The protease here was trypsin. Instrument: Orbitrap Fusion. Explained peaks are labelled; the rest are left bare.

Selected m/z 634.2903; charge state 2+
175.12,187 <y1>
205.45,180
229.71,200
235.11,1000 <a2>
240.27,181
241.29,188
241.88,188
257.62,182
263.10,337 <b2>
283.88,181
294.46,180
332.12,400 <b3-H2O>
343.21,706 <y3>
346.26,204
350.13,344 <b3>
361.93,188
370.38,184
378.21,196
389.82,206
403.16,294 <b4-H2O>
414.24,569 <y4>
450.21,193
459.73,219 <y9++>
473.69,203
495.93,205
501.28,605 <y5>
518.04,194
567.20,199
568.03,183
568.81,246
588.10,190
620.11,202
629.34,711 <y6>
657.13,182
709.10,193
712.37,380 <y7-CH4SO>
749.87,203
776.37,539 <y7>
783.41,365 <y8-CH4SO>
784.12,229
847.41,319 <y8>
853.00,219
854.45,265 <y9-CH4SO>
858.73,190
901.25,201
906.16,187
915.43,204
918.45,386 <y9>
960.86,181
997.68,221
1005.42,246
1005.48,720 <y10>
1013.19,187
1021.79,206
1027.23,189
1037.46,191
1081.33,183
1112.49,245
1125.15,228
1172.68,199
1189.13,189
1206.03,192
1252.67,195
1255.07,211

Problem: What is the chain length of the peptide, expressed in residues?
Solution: The peptide has 12 residues.

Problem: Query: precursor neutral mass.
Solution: Take the m/z, subtract 1.00728, multiply what remains by 2, and you get 1266.566 Da.

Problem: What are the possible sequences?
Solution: DFSAAM(ox)QSAPAR
Est. probability: 0.99